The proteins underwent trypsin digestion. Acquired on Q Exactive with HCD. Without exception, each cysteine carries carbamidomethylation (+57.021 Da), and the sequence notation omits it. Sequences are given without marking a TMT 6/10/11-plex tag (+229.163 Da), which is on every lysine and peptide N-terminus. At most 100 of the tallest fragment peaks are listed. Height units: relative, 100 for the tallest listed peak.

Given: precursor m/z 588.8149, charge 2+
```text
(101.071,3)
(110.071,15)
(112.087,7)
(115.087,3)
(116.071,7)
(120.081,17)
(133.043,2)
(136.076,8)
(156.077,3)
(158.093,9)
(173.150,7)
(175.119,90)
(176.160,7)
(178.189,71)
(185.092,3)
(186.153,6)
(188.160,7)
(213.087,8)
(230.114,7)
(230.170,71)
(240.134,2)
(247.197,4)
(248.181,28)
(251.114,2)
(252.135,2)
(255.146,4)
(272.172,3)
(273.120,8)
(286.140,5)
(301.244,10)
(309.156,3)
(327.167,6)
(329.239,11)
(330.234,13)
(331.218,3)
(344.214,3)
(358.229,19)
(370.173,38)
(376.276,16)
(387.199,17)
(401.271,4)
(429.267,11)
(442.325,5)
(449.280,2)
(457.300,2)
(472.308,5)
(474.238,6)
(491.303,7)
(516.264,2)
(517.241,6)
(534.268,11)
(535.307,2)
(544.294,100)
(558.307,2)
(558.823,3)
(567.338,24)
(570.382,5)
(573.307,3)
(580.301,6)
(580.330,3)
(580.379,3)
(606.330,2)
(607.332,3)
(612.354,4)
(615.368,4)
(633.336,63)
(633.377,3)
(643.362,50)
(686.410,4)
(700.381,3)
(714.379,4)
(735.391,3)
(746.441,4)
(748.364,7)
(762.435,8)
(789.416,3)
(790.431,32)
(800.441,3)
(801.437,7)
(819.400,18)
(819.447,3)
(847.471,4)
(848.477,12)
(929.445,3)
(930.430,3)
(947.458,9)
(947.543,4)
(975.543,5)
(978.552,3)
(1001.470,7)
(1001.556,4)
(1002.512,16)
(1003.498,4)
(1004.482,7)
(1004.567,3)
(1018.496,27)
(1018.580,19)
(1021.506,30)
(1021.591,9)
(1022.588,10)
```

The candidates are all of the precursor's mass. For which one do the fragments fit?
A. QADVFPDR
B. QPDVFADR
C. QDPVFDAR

QADVFPDR, candidate A.

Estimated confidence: 0.99
Labelled peaks: {"imm. Q": 101.07, "imm. R-NH3": 112.09, "imm. F": 120.08, "y1-NH3": 158.09, "y1": 175.12, "int PD-CO": 185.09, "int PD": 213.09, "cleaved tag": 230.17, "y2-NH3": 273.12, "int ADV": 286.14, "a1": 330.23, "b1": 358.23, "y3-NH3": 370.17, "y3": 387.20, "a2": 401.27, "b2": 429.27, "y4-NH3": 517.24, "y4": 534.27, "b3": 544.29, "precursor-NH3++": 580.30, "a4": 615.37, "y5": 633.34, "b4": 643.36, "y6": 748.36, "a5": 762.44, "b5": 790.43, "y7": 819.40, "b7": 1002.51}